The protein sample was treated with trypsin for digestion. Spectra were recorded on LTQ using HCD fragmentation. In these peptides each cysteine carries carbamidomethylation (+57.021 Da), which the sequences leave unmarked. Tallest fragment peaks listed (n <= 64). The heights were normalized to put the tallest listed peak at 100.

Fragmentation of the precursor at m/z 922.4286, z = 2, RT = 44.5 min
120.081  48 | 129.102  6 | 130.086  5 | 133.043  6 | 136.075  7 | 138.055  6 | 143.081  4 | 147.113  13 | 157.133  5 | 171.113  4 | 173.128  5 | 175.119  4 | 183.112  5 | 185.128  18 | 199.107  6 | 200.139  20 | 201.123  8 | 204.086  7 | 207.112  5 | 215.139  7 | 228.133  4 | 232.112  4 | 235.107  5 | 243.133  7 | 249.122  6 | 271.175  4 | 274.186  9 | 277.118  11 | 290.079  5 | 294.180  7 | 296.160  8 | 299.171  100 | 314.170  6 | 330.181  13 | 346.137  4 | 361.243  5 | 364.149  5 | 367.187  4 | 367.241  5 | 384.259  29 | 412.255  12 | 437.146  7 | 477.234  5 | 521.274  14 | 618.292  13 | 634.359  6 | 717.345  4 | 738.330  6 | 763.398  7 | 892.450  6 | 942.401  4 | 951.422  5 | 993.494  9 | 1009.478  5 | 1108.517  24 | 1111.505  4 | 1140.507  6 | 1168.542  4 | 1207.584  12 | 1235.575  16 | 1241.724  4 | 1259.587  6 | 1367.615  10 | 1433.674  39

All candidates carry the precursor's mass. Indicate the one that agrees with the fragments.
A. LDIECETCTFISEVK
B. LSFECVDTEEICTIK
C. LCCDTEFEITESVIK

Best fit: B

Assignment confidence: 99%
Assignments: 120.08 is Imm-F; 129.10 is y1-H2O; 130.09 is y1-NH3; 133.04 is Imm-C(cam); 147.11 is y1; 173.13 is a2; 183.11 is b2-H2O; 201.12 is b2; 330.18 is b3-H2O; 346.14 is int SFE-H2O; 361.24 is y3; 364.15 is int SFE; 437.15 is int FEC; 477.23 is b4; 521.27 is y4; 634.36 is y5; 763.40 is y6; 892.45 is y7; 993.49 is y8; 1108.52 is y9; 1207.58 is y10; 1367.62 is y11